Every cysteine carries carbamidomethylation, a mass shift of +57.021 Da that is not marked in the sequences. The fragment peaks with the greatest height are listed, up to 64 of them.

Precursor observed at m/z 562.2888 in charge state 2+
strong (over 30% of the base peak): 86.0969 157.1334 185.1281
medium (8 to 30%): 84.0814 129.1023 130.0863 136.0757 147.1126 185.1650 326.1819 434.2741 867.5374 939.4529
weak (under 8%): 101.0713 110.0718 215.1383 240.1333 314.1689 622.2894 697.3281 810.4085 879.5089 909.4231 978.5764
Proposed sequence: AIELDQQHIG (prob. 90%)
Modified residues: none
Formula: C48H78N14O17
Calculated mass: 1122.5669 Da
Matched intensity: 64%
Bond coverage: 4 of 9
Taxon: Pseudomonas putida
Measured neutral mass: 1122.563 Da
Labelled peaks:
86.0969  Imm-L/I
101.0713  Imm-Q
110.0718  Imm-H
157.1334  a2
185.1281  b2
314.1689  b3
326.1819  y3
697.3281  y6
810.4085  y7
939.4529  y8

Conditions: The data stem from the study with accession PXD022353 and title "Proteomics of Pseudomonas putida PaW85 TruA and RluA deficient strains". The specimen is from Pseudomonas putida KT2440. Experimental condition: strain: PaW85 (KT2440 isogenic); material: whole cells; genotype: wild type; medium: M9 glucose + casamino acids; time: mid-log phase. The proteins were cleaved with trypsin. Mass spectrometer: LTQ Orbitrap XL.